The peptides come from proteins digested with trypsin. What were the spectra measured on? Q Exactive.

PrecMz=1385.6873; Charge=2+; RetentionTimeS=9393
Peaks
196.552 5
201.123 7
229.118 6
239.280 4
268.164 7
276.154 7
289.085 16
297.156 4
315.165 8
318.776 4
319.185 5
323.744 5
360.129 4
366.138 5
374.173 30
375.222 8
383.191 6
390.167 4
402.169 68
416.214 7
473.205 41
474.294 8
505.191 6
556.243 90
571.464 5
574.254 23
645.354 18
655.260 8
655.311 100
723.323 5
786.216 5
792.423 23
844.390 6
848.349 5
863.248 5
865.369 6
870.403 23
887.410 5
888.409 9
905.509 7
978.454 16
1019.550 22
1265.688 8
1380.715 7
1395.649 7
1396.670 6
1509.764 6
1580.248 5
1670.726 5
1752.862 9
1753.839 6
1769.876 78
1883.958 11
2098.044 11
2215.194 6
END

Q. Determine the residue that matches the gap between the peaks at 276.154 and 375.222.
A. The interval measures 99.068 and matches valine (V), residue mass 99.068.

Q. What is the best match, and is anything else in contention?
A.
#1 (+42.01)-MDIATVNTLPYEDFVNIFGNVVEK - very high, 99%

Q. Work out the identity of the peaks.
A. 276.15 [y2+] | 375.22 [y3+] | 474.29 [y4+] | 645.35 [y6+] | 792.42 [y7+] | 905.51 [y8+] | 1019.55 [y9+] | 1265.69 [y11+] | 1380.72 [y12+] | 1509.76 [y13+] | 1769.88 [y15+] | 2098.04 [y18+] | 289.09 [b2+] | 402.17 [b3+] | 473.21 [b4+] | 574.25 [b5+] | 888.41 [b8+] | 556.24 [b5-H2O+] | 655.31 [b6-H2O+] | 870.40 [b8-H2O+] | 374.17 [a3+] | 201.12 [internal TV] | 229.12 [internal DI] | 297.16 [internal TVN-H2O] | 315.17 [internal TVN] | 390.17 [internal PYE] | 416.21 [internal TVNT] | 505.19 [internal PYED]

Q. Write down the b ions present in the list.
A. b2, b3, b4, b5 and b8.

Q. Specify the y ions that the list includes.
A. y2, y3, y4, y6, y7, y8, y9, y11, y12, y13, y15 and y18.